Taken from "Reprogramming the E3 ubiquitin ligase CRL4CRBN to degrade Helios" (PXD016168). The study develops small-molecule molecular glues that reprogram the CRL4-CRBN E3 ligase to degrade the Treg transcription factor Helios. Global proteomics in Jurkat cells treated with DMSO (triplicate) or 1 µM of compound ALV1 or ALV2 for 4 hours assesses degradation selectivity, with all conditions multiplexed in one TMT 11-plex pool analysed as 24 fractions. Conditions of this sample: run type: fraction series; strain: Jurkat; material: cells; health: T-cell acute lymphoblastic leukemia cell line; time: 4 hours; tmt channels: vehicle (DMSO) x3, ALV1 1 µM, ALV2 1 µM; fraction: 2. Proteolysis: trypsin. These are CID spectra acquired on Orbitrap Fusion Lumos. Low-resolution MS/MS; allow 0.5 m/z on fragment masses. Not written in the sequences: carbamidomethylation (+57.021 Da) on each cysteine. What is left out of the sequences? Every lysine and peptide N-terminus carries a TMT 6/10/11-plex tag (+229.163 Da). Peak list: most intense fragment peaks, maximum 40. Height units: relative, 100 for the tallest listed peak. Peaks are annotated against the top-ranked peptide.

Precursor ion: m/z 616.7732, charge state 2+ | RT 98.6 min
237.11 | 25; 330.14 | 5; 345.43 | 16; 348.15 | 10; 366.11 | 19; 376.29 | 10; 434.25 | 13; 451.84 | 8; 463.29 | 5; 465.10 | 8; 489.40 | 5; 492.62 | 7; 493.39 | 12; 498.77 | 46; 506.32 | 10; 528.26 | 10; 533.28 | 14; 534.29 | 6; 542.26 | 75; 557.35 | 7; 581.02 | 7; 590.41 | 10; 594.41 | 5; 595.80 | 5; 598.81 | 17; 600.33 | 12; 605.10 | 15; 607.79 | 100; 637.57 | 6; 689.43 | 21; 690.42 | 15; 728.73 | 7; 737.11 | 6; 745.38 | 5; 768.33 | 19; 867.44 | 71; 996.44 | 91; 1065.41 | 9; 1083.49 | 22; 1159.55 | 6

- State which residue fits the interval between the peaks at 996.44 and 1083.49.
  The distance between the peaks is 87.05, which fits the residue mass of serine (S), 87.03.

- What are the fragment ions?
  237.11 (y2); 366.11 (y3); 465.10 (y4); 768.33 (b4); 867.44 (b5); 996.44 (b6); 1083.49 (b7); 348.15 (y3-H2O); 1065.41 (b7-H2O); 607.79 (precursor-H2O(2+))

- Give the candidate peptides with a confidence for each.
  #1 YDEMVESM	very strong

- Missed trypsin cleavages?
  None.

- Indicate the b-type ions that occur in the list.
  b4, b5, b6 and b7.

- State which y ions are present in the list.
  y2, y3 and y4.

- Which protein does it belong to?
  14-3-3 protein epsilon (YWHAE, P62258), residues 20 to 27.